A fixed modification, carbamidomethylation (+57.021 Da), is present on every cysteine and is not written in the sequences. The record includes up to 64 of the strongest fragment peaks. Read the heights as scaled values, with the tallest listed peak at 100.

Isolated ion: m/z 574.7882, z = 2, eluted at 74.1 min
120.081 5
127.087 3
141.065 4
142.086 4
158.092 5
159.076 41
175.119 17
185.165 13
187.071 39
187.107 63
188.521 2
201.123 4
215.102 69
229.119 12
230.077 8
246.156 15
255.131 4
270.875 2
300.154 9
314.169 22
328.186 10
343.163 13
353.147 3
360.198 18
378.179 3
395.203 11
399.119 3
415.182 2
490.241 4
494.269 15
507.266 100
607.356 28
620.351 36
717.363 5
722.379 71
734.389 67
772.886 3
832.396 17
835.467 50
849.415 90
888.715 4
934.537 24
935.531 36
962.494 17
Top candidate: DALDNIFNAR, firm
Theoretical neutral mass: 1147.5622 Da; Share of listed intensity explained: 52%; Bonds covered: 8 of 9; Protein match: Male fertility factor kl3 (kl-3, A8Y5B7); Protein positions: 4398-4407; Protein's organism: Drosophila melanogaster
Peak identities:
120.081 5 immonium F
127.087 3 ?
141.065 4 ?
142.086 4 ?
158.092 5 y1-NH3
159.076 41 a2
175.119 17 y1
185.165 13 ?
187.071 39 b2
187.107 63 ?
188.521 2 ?
201.123 4 internal LD-CO
215.102 69 ?
229.119 12 internal LD
230.077 8 internal DN
246.156 15 y2
255.131 4 ?
270.875 2 ?
300.154 9 b3
314.169 22 ?
328.186 10 ?
343.163 13 internal LDN
353.147 3 ?
360.198 18 y3
378.179 3 ?
395.203 11 ?
399.119 3 ?
415.182 2 b4
490.241 4 y4-NH3
494.269 15 ?
507.266 100 y4
607.356 28 ?
620.351 36 y5
717.363 5 y6-NH3
722.379 71 ?
734.389 67 y6
772.886 3 ?
832.396 17 y7-NH3
835.467 50 ?
849.415 90 y7
888.715 4 ?
934.537 24 ?
935.531 36 ?
962.494 17 ?
Looks chimeric with: DVVIDIVGYR/2 at m/z 574.82, with 215.10 is b2, 314.17 is b3, 395.20 is y3, 494.27 is y4, 607.36 is y5, 722.38 is y6, 835.47 is y7, 934.54 is y8

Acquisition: Material from Drosophila melanogaster was analysed. The sample: strain: w1118; material: sperm from seminal vesicles; time: 7 days old; medium: cornmeal medium. Enzyme: trypsin. Measured on Q Exactive.